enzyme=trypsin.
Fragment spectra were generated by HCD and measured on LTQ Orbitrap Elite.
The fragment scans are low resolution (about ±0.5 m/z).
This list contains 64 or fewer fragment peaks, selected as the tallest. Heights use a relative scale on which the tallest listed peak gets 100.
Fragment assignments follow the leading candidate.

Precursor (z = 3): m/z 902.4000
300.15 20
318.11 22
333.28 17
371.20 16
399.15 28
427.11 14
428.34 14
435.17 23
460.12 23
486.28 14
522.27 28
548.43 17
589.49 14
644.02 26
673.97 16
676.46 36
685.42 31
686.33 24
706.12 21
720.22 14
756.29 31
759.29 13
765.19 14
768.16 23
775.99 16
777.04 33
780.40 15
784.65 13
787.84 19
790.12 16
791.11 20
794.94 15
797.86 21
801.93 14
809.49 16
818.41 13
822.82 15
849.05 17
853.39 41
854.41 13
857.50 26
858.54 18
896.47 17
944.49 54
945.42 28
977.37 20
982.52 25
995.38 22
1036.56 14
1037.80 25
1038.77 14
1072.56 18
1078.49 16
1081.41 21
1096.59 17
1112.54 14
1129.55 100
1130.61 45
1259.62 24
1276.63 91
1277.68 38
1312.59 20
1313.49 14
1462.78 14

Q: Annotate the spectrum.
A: 435.17: y(4), 522.27: y(5), 685.42: y(6), 756.29: y(7), 857.50: y(8), 944.49: y(9), 1072.56: y(10), 1129.55: y(11), 1276.63: y(12), 1462.78: y(14), 318.11: b(3), 995.38: b(10), 1096.59: b(11), 1112.54: y(11)-NH3, 1259.62: y(12)-NH3, 300.15: b(3)-H2O, 399.15: b(4)-H2O, 486.28: b(5)-H2O, 759.29: b(8)-H2O, 977.37: b(10)-H2O, 1078.49: b(11)-H2O, 1312.59: b(13)-H2O, 896.47: precursor-H2O^3, 858.54: y(8) iso1, 945.42: y(9) iso1, 1130.61: y(11) iso1, 1277.68: y(12) iso1, 1313.49: b(13)-H2O iso1

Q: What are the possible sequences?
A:
1) ESTVSGTDSMTFSVFGQSTAYSSSNK - 0.99

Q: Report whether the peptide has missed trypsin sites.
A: It has none.

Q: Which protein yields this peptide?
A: Ig-like, group 2 (Ccel_3406, B8I1Q9, Ruminiclostridium cellulolyticum), residues 746 to 771.